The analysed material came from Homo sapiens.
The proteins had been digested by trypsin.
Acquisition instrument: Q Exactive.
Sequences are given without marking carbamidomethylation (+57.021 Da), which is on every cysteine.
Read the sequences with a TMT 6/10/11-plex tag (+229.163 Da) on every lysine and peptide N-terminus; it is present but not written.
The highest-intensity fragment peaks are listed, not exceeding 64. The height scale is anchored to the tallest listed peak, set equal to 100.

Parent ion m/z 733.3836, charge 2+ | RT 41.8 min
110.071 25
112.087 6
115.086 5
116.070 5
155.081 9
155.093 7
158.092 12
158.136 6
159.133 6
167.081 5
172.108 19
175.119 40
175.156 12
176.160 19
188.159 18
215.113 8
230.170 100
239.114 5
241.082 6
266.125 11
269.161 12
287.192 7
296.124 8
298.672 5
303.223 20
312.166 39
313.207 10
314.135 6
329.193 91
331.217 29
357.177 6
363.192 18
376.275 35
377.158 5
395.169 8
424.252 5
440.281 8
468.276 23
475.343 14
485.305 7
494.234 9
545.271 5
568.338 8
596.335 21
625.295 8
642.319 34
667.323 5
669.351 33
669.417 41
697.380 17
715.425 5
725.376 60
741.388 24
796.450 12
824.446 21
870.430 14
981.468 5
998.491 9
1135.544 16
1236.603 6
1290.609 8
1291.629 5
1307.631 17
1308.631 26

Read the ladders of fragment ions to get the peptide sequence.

Precursor neutral mass is 1464.753 Da (m/z 733.3836, charge state 2+).

y ladder, starting at 19.018 for water plus a proton, read from the C-terminus:
y1 175.119: +156.101 = R
y3 329.193: +154.074 = possibly G + P
y5 545.271: +216.078 = possibly D + T, or E + S
y6 642.319: +97.048 = P
y7 741.388: +99.069 = V
y8 870.430: +129.042 = E
y9 998.491: +128.061 = Q
y10 1135.544: +137.053 = H
The whole peptide (MH+) lies 330.22 above the last y ion, matching T with the terminal +229.16

The b ladder begins at 1.007 (a proton) and is read from the N-terminus:
b1 331.217: +330.210 = T with the terminal +229.16
b2 468.276: +137.059 = H
b3 596.335: +128.059 = Q
b4 725.376: +129.041 = E
b5 824.446: +99.070 = V

What the steps support is THQEVP[gap 216.078][gap 154.074]R; they leave the rest open.

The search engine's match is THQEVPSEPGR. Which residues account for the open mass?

- SE: calculated 216.075, observed 216.078
- PG: calculated 154.074, observed 154.074
Its calculated mass is 1464.752 Da, and the precursor gives 1464.753.

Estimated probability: 99%
Fragment matches: y1 175.119 | y3 329.193 | y5 545.271 | y6 642.319 | y7 741.388 | y8 870.430 | y9 998.491 | y10 1135.544 | b1 331.217 | b2 468.276 | b3 596.335 | b4 725.376 | b5 824.446 | y1-NH3 158.092 | y2-NH3 215.113 | y3-NH3 312.166 | y6-NH3 625.295 | y9-NH3 981.468 | a1 303.223 | a2 440.281 | a3 568.338 | a4 697.380 | a5 796.450 | int. PG 155.081 | int. HQ 266.125 | int. PSE-H2O 296.124 | int. PSE 314.135 | int. QEV 357.177 | int. HQE-H2O 377.158 | int. HQE 395.169 | int. HQEV 494.234 | immonium H 110.071 | immonium R-NH3 112.087 | intact tag 230.170